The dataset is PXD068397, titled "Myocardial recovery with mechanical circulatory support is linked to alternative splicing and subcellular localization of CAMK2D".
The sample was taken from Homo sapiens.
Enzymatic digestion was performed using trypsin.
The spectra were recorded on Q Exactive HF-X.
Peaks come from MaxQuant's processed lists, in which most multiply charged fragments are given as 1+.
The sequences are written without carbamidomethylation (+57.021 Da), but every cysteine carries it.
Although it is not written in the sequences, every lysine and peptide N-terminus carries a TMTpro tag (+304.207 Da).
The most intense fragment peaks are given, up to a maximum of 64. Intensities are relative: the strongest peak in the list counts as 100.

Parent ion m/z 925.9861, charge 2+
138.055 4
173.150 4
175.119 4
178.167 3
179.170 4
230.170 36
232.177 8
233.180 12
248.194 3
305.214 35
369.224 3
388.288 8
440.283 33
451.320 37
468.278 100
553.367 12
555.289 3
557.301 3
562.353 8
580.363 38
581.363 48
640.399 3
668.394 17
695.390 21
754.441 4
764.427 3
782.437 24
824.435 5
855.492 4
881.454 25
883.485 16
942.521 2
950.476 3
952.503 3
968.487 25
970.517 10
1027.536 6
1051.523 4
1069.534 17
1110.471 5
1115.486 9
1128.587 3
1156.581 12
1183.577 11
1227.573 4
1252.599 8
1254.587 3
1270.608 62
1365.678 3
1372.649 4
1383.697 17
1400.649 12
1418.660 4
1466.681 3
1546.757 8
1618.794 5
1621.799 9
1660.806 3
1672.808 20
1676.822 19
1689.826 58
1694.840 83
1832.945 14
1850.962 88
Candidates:
* YISNTSGEDEK | 0.99
Chemical formula: C67[13C]14H129N15[15N]4O29 | Theoretical neutral mass: 1849.9555 Da | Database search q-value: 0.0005 | Protein: Dystonin (DST, Q03001) | Location: 2315-2325 | Organism: Homo sapiens | Measured neutral mass: 1849.958 Da
Ion assignments: 468.278 [b1], 1850.962 [p], 1270.608 [y9], 581.363 [b2], 580.363 [y2], 451.320 [y1], 305.214 [intact tag], 440.283 [a1], 881.454 [y5], 968.487 [y6], 782.437 [b4], 695.390 [y3], 668.394 [b3], 1383.697 [y10], 1069.534 [y7], 883.485 [b5], 553.367 [a2], 1400.649 [b10], 1156.581 [b8], 1183.577 [y8], 970.517 [b6], 1252.599 [y9-H2O], 562.353 [y2-H2O], 1027.536 [b7], 824.435 [y4], 754.441 [a4], 855.492 [a5], 1372.649 [a10], 1051.523 [y7-H2O], 764.427 [b4-H2O], 1254.587 [b9-NH3], 1128.587 [a8], 950.476 [y6-H2O], 1365.678 [y10-H2O], 952.503 [b6-H2O], 640.399 [a3], 942.521 [a6]